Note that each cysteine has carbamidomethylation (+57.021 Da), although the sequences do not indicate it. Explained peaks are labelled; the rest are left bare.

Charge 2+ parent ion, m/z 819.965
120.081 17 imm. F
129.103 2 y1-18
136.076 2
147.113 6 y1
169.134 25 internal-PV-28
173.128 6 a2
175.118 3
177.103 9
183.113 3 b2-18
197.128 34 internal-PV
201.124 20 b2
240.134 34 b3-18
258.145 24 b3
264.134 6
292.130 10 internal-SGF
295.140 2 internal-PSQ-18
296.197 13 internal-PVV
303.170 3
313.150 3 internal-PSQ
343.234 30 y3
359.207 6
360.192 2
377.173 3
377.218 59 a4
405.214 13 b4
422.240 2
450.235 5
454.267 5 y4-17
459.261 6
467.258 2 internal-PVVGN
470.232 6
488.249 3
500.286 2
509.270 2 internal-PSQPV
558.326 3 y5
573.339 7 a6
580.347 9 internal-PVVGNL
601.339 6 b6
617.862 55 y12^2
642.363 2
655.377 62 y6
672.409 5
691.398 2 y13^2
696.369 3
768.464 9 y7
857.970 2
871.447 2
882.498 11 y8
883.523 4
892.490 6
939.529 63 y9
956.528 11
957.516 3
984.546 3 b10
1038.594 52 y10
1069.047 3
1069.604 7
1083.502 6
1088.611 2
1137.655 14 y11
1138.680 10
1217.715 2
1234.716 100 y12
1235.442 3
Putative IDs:
1) LSGFPVVGNLPSQPVK (prob. 99%)
Chemical formula: C76H123N19O21 | Calculated mass: 1637.9141 Da | Matched intensity: 84% | Backbone bonds with an ion: 12 of 15 | Measured neutral mass: 1637.915 Da

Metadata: The analysed material came from Homo sapiens. Acquired with HCD fragmentation.